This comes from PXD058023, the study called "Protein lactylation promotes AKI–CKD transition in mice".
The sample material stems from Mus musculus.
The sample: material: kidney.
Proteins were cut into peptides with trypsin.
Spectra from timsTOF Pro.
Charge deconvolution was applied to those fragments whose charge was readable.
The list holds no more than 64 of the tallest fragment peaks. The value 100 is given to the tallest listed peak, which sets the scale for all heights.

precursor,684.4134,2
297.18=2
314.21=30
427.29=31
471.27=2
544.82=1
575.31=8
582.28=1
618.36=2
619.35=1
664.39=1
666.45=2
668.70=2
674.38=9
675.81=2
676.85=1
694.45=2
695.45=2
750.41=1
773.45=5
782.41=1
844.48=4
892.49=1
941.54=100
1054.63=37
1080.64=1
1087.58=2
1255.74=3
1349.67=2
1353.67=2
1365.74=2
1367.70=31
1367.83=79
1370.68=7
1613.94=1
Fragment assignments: 575.31 -> y5, 674.38 -> y6, 773.45 -> y7, 844.48 -> y8, 941.54 -> y9, 471.27 -> y9++, 1054.63 -> y10, 314.21 -> b2, 427.29 -> b3, 694.45 -> b6, 1080.64 -> b10, 297.18 -> b2-NH3, 666.45 -> a6, 1367.83 -> precursor
Candidate sequences:
- LK[+72.0211]LPAVVTADLR - high
Share of listed intensity explained: 83%
Cleavages seen: 7 of 11
Precursor neutral mass: 1366.812 Da
Residues whose order the peaks leave open: L1-K2, T8-D10, L11-R12